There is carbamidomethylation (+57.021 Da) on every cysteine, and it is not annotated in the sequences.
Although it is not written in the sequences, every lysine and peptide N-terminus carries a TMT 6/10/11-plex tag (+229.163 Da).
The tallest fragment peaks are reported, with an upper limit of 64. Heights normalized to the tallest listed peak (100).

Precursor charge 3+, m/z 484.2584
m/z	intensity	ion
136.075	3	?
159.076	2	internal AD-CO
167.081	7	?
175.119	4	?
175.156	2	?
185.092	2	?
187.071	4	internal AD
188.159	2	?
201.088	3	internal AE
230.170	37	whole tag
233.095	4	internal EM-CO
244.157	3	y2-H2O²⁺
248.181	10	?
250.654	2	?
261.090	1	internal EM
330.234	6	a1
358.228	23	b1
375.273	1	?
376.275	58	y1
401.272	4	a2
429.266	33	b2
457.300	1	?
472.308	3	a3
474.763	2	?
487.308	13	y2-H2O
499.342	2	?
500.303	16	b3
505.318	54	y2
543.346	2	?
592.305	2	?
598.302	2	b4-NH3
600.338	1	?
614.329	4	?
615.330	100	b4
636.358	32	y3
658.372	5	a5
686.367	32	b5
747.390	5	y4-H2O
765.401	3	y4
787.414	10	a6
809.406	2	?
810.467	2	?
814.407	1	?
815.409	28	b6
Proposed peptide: QAADAEMEK, 99%
Molecular formula: C55[13C]8H105N13[15N]2O21S | Theoretical neutral mass: 1449.7539 Da | Precursor mass error: -0.4 ppm | Explained intensity: 90% | Bonds covered: 8 of 8 | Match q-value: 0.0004 | Neutral mass: 1449.753 Da | Order not shown by the fragments: none

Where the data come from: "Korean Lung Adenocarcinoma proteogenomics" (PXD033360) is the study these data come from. The sample was obtained from Homo sapiens. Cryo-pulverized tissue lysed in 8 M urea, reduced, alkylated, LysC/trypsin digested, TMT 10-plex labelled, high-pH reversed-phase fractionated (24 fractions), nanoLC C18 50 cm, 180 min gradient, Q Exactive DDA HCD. Experimental condition: material: lung tissue; clinical group: never-smoker lung adenocarcinoma without EGFR or ALK alteration; extract: tryptic peptides, high-pH reversed-phase fraction, global proteome; fraction: 14. Enzymatic digestion was performed using trypsin. MS instrument: Q Exactive | fragmentation: HCD.